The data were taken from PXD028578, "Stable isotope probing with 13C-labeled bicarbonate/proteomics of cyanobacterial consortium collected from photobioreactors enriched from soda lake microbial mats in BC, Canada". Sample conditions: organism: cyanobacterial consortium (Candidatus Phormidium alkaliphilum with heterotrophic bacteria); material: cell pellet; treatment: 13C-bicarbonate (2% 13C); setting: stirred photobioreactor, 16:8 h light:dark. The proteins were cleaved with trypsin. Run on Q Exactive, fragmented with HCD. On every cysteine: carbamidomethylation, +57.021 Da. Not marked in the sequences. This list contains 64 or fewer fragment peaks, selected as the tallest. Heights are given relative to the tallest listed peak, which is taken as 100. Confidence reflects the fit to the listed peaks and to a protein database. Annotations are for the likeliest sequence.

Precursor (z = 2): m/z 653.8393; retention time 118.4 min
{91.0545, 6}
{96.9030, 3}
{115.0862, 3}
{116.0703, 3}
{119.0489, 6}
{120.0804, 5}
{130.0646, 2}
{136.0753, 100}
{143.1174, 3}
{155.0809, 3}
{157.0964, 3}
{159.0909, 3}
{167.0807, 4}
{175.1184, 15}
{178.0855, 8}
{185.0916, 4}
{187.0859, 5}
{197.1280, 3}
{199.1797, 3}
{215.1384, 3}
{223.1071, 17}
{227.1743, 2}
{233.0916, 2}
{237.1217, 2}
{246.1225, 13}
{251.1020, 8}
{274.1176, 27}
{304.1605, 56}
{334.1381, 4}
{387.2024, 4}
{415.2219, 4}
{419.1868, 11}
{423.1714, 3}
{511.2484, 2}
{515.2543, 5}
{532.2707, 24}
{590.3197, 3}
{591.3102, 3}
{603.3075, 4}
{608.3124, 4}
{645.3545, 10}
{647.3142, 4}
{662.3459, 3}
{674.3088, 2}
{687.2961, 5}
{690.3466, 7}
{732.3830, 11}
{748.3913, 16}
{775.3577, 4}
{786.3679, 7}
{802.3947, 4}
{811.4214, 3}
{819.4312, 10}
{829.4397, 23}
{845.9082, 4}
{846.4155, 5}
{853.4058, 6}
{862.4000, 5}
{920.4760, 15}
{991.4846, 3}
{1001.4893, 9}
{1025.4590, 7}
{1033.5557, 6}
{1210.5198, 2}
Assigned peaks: 175.12 y1 +R; 590.32 y5; 748.39 y7 +GT; 819.43 y8 +A; 920.48 y9 +T; 1033.56 y10 +L; 274.12 b2 +SW; 387.20 b3 +L; 802.39 y8-17; 246.12 a2; 159.09 immonium W
Best candidate: SWLTAGTLSNTR
Confidence: 99%
Could also be: none close
Modifications: none
Molecular formula: C56H91N17O19
Calculated monoisotopic mass: 1305.6677 Da
Error: -2.8 ppm
Share of listed intensity explained: 21%
Bond coverage: 6 of 11
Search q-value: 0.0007
Measured neutral mass: 1305.664 Da
Order not fixed by the main ion series: S1-W2, G6-T7, L8-T11